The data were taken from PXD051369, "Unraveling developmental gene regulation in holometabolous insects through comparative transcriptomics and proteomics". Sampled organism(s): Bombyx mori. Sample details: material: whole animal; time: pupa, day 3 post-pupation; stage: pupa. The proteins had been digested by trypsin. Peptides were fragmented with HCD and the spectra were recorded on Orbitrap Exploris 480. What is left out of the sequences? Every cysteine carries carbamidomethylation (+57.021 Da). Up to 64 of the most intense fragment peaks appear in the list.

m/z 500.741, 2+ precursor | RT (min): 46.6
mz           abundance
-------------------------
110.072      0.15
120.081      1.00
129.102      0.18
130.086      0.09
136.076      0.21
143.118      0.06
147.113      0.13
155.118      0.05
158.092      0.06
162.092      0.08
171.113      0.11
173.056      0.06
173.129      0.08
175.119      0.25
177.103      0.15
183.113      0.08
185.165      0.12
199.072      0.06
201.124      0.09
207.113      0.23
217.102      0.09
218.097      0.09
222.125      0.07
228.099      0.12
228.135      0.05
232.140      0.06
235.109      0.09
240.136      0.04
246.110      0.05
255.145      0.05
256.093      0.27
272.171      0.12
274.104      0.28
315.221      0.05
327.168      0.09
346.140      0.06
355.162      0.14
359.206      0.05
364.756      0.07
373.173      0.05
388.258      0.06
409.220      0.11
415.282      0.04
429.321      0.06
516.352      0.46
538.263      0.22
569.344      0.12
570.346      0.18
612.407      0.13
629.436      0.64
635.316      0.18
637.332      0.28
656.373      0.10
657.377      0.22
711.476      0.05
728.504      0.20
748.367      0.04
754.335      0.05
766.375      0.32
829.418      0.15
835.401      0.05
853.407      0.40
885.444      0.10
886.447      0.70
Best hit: FSEVEAYR (prob. 0.99)
Modifications: none
Backbone bonds with an ion: 6 of 7
Protein: Uncharacterized protein (A0A8R2HTL0)
Protein positions: 251-258
Order taken from the database: A6-Y7
Fragment assignments:
y1 +R 175.119
y3 +AY 409.220
y4 +E 538.263
y5 +V 637.332
y6 +E 766.375
y7 +S 853.407
b2 +FS 235.109
y1-NH3 158.092
y6-H2O 748.367
y7-H2O 835.401
b3-H2O 346.140
a2 207.113
F immonium 120.081
Y immonium 136.076
Apparently also in the isolation window: IGGDSPLSPR [z=2] - b2 171.113, b3 228.135, y2 272.171, y3 359.206, y5 569.344, y6 656.373, y9 885.444